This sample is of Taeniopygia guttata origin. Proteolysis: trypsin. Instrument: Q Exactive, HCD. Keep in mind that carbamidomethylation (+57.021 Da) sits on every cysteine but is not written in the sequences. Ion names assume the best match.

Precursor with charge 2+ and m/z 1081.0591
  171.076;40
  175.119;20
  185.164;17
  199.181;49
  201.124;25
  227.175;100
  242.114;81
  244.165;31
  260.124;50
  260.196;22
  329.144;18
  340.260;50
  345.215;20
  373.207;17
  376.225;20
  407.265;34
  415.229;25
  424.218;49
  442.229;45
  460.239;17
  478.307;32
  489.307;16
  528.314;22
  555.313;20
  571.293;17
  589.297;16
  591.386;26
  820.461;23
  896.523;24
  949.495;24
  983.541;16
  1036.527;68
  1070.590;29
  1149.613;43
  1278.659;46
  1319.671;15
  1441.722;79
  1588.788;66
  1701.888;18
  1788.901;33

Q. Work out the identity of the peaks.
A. 260.196 y2+ +IK, 407.265 y3+ +F, 478.307 y4+ +A, 591.386 y5+ +L, 820.461 y7+ +ND, 949.495 y8+ +E, 1036.527 y9+ +S, 1149.613 y10+ +L, 1278.659 y11+ +E, 1441.722 y12+ +Y, 1588.788 y13+ +F, 1701.888 y14+ +L, 1788.901 y15+ +S, 260.124 b3+ +STA, 373.207 b4+ +I, 460.239 b5+ +S, 171.076 b2-H2O+, 242.114 b3-H2O+, 442.229 b5-H2O+, 555.313 b6-H2O+, 345.215 a4+, 201.124 int. IS

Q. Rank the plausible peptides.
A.
1. STAISLFYELSENDLAFIK [0.99]

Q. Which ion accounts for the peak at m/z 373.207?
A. The peak at m/z 373.207 is the ion b4+, which here means the first 4 residues (STAI), charge 1+.

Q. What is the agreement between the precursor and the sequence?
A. Compared with the calculated m/z (1081.0568), the error amounts to +2.1 ppm.

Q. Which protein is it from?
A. Elongation factor 2 (EEF2, H0YRX1), residues 72 to 90.